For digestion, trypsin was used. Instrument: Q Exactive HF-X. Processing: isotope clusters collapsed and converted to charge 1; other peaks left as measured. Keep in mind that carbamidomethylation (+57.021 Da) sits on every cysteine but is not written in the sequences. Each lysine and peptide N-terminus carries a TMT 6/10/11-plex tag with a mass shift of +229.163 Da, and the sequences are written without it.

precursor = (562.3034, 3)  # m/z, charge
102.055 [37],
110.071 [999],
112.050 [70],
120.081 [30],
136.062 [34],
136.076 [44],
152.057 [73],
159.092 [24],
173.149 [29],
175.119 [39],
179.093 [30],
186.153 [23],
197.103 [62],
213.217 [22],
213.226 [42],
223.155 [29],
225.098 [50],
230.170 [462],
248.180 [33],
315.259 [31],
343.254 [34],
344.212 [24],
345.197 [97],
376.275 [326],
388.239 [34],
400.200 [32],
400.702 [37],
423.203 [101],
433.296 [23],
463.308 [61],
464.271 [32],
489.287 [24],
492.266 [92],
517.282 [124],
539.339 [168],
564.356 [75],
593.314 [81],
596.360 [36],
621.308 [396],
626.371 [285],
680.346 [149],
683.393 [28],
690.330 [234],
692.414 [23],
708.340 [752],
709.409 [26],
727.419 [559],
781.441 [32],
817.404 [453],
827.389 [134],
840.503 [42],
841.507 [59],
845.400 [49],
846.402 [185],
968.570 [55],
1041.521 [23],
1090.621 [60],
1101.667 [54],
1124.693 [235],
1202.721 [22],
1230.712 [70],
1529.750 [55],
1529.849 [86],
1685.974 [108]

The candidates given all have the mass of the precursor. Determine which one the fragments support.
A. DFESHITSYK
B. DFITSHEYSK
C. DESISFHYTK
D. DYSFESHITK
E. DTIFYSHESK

A, peptide DFESHITSYK. b and y ions that find a matching peak: 12 for A, 5 for B, 2 for C, 3 for D and 3 for E.

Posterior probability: 99%
Marked peaks: immonium E 102.06; immonium H 110.07; immonium F 120.08; immonium Y 136.08; internal-SH-CO 197.10; internal-SH 225.10; cleaved tag 230.17; b1 345.20; y1 376.28; b5 2+ 423.20; a2 464.27; y6 2+ 489.29; b2 492.27; y2 539.34; a3 593.31; b3 621.31; y3 626.37; a4 680.35; b4-H2O 690.33; b4 708.34; y4-H2O 709.41; y4 727.42; a5 817.40; b5-H2O 827.39; y5 840.50; b5 845.40; b7-H2O 1041.52